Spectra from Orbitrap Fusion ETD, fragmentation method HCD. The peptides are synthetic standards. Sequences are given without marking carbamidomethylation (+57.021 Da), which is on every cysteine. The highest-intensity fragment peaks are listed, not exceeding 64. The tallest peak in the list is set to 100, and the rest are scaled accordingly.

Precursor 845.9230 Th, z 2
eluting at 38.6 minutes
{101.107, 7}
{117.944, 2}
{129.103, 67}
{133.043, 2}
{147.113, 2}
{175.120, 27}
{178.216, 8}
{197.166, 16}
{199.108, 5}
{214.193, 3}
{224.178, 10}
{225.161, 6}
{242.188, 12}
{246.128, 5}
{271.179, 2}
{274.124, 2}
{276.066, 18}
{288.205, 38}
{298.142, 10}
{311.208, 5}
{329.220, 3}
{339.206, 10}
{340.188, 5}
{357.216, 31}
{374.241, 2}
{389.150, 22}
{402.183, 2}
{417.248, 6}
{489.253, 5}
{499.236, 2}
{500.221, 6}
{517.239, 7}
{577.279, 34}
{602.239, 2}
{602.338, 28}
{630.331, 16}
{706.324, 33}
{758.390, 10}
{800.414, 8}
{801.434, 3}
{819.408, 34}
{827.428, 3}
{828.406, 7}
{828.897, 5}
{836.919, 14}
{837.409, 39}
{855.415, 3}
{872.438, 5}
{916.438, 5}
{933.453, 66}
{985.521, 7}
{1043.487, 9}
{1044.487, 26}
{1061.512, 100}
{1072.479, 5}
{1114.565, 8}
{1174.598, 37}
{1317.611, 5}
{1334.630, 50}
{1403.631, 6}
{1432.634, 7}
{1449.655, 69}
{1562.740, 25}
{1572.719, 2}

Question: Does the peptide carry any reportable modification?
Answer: Negative.

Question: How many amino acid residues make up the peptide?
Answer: 13 residues long.

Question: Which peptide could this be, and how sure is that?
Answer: KLDCIQNLECEIR
ID confidence: 0.99

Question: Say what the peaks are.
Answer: 101.107: a1, 133.043: immonium C(cam), 175.120: y1, 214.193: a2, 224.178: b2-H2O, 225.161: b2-NH3, 242.188: b2, 246.128: int. CI-CO, 271.179: y2-NH3, 274.124: int. CI, 276.066: int. DC, 288.205: y2, 329.220: a3, 339.206: b3-H2O, 340.188: b3-NH3, 357.216: b3, 389.150: int. LDC, 402.183: int. CIQ, 417.248: y3, 499.236: b4-H2O, 500.221: b4-NH3, 577.279: y4, 602.338: a5, 630.331: b5, 706.324: y5, 758.390: b6, 819.408: y6, 836.919: precursor-H2O++, 837.409: precursor-NH3++, 855.415: b7-NH3, 872.438: b7, 933.453: y7, 985.521: b8, 1044.487: y8-NH3, 1061.512: y8, 1114.565: b9, 1174.598: y9, 1317.611: y10-NH3, 1334.630: y10, 1403.631: b11, 1432.634: y11-NH3, 1449.655: y11, 1562.740: y12

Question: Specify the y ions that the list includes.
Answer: y1, y2, y3, y4, y5, y6, y7, y8, y9, y10, y11 and y12.

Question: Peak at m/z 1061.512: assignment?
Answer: You are looking at y8 at m/z 1061.512, which corresponds to the last 8 residues (QNLECEIR), charge 1+.

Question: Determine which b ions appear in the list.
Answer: b2, b3, b5, b6, b7, b8, b9 and b11.

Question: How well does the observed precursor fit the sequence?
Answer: Theoretical m/z = 845.9162, thus error = +8.1 ppm.